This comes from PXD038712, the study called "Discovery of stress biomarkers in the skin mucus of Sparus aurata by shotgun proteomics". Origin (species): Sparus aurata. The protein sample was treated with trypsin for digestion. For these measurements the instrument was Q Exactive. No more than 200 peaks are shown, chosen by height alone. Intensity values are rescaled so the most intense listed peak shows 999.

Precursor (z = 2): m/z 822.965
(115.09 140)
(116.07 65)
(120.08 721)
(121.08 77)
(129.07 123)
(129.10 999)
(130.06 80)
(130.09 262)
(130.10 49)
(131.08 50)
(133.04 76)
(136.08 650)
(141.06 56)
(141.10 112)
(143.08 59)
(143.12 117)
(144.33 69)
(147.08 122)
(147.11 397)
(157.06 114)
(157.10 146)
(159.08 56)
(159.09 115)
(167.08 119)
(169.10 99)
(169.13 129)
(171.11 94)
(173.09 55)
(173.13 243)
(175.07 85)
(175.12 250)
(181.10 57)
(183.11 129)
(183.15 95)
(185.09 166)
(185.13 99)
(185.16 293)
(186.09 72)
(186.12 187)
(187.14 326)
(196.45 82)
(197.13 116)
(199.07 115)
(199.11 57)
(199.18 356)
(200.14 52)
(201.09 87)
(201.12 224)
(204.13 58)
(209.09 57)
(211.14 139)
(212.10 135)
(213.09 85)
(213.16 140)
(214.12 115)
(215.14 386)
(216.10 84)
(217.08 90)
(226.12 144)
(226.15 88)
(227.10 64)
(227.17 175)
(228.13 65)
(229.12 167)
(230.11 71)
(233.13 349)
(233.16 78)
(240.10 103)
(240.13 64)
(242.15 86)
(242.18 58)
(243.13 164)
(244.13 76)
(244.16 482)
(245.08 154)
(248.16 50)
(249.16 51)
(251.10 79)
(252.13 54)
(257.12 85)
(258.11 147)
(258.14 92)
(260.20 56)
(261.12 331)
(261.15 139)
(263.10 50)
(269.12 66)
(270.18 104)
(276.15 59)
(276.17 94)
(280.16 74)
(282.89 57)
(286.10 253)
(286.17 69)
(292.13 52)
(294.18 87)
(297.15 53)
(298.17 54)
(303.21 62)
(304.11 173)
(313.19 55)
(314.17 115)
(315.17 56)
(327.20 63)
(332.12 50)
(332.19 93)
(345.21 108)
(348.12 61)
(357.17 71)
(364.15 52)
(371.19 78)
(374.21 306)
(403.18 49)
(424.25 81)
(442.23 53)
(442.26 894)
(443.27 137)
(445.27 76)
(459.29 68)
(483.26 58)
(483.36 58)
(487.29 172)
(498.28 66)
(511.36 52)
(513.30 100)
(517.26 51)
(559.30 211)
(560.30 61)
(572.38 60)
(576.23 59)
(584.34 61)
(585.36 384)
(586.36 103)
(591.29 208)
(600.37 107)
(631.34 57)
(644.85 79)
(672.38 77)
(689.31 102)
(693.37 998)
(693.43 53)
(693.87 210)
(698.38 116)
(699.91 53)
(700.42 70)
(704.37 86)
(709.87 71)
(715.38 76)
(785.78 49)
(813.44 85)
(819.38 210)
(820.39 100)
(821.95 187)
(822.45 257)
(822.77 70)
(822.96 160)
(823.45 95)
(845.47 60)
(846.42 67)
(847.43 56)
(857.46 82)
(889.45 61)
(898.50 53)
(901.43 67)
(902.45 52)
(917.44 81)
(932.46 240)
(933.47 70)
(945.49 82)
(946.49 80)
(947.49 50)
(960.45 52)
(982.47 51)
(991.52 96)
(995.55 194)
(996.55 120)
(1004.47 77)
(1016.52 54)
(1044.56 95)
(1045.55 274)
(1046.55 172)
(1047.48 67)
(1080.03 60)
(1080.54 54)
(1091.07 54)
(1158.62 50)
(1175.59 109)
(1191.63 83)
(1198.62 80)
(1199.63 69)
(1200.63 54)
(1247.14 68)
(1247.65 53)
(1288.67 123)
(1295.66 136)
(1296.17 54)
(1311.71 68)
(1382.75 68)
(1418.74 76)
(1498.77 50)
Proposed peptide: LLPYLLLNSTGTDPK
ID confidence: 0.99
Other possibilities: none
Modified residues: none
Theoretical neutral mass: 1643.9134 Da
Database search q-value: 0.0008
From protein: Refilin A (RFLNA, A0A671TEQ9)
Residues: 73-87
Taxon: Sparus aurata
Residues whose order the peaks leave open: P3-Y4, N8-T10, G11-D13
Matched peaks:
147.11: y1+
244.16: y2+
517.26: y5+
819.38: y8+
932.46: y9+
1045.55: y10+
1158.62: y11+
1418.74: y13+
709.87: y13++
227.17: b2+
487.29: b4+
600.37: b5+
129.10: y1-H2O+
130.09: y1-NH3+
226.15: y2-H2O+
442.23: y4-H2O+
199.18: a2+
459.29: a4+
572.38: a5+
822.96: precursor++
136.08: Imm-Y
130.10: y1-H2O+ isotope
820.39: y8+ isotope
933.47: y9+ isotope
1046.55: y10+ isotope